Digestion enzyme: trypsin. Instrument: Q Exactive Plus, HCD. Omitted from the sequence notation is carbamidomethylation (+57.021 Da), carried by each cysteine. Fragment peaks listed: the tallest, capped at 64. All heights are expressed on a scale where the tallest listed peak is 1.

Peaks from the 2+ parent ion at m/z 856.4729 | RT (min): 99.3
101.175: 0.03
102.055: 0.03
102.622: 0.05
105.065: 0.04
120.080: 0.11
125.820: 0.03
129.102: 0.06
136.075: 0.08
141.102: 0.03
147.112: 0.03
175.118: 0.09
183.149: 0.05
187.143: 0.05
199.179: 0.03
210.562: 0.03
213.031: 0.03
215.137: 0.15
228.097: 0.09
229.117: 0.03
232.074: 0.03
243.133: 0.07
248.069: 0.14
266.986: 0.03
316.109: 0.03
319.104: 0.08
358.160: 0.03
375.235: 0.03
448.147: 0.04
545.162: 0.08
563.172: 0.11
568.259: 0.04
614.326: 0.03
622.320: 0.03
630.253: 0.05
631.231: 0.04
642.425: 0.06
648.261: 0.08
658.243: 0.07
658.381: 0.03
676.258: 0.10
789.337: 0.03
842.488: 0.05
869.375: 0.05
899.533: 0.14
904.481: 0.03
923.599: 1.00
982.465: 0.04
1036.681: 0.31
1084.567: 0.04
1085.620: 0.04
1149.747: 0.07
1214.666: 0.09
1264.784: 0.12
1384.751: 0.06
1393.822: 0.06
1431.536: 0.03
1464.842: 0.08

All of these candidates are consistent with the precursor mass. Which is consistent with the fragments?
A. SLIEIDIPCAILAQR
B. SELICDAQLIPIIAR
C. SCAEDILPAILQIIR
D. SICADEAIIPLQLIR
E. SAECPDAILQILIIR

C; SCAEDILPAILQIIR. Looking at matched b and y ions, we get 1 for A, 3 for B, 12 for C, 4 for D and 3 for E.

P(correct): 99%
Identified fragments: 102.055 -> imm(E), 175.118 -> y1, 229.117 -> int. DI, 232.074 -> int. CA, 248.069 -> b2, 316.109 -> int. AED, 319.104 -> b3, 358.160 -> int. EDI, 448.147 -> b4, 545.162 -> b5-H2O, 563.172 -> b5, 642.425 -> y5, 648.261 -> a6, 658.243 -> b6-H2O, 676.258 -> b6, 789.337 -> b7, 923.599 -> y8, 1036.681 -> y9, 1149.747 -> y10, 1264.784 -> y11, 1393.822 -> y12